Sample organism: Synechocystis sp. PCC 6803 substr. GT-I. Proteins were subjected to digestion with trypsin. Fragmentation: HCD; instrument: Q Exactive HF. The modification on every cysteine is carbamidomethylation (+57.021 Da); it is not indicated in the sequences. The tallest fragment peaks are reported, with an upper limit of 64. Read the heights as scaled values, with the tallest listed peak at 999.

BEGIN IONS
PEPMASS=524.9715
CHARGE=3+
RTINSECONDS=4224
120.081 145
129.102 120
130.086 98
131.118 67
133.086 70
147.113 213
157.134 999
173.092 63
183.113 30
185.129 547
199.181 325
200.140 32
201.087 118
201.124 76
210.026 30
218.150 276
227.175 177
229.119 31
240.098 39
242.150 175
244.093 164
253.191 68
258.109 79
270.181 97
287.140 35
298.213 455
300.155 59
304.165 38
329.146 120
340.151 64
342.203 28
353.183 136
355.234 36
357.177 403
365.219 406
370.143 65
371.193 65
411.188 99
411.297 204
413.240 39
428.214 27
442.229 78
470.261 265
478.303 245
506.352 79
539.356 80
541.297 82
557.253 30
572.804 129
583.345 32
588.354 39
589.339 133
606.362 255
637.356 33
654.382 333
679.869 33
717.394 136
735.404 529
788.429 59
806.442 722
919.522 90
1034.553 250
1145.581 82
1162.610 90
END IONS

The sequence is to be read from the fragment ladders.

The precursor ion at m/z 524.9715 carries charge 3+, so its neutral mass is 1571.893 Da.

y ladder, starting at 19.018 for water plus a proton, read from the C-terminus:
y1 147.113: +128.095 = K
y2 218.150: +71.037 = A
y3 365.219: +147.069 = F
y4 478.303: +113.084 = L/I
y5 606.362: +128.059 = Q
y6 735.404: +129.042 = E
y7 806.442: +71.038 = A
y8 919.522: +113.080 = L/I
y9 1034.553: +115.031 = D
y10 1162.610: +128.057 = Q
MH+ minus the last y ion: 410.29 = an open gap

The b series goes from the N-terminus, and its starting value is a proton (1.007):
b2 185.129: +184.122 = perhaps A + L/I (order unknown)
b3 298.213: +113.084 = L/I
b4 411.297: +113.084 = L/I
b5 539.356: +128.059 = Q
b6 654.382: +115.026 = D

The steps fix <gap 184.122>LLQDLAEQLFAK, where a mass stands for residues that they leave open. Mass does not tell L from I, so L stands for either.

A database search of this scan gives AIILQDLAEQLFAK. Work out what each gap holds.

184.122: AI, 184.121 by calculation
Peptide mass: 1571.892 Da (calculated).

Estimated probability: 99%
Interpreted peaks:
120.081	immonium F
129.102	y1-H2O
130.086	y1-NH3
147.113	y1
157.134	a2
173.092	AE-CO internal
183.113	y3++
185.129	b2
199.181	II-CO internal
200.140	y2-H2O
201.087	AE internal
201.124	y2-NH3
218.150	y2
227.175	II internal
229.119	DL internal
240.098	EQ-H2O internal
242.150	LQ internal
244.093	QD internal
258.109	EQ internal
298.213	b3
300.155	DLA internal
329.146	AEQ internal
353.183	EQL-H2O internal
355.234	ILQ internal
357.177	LQD internal
365.219	y3
371.193	EQL internal
411.297	b4
428.214	QDLA internal
442.229	LAEQ internal
470.261	ILQD internal
478.303	y4
539.356	b5
572.804	y10-H2O++
589.339	y5-NH3
606.362	y5
637.356	b6-NH3
654.382	b6
717.394	y6-H2O
735.404	y6
788.429	y7-H2O
806.442	y7
919.522	y8
1034.553	y9
1145.581	y10-NH3
1162.610	y10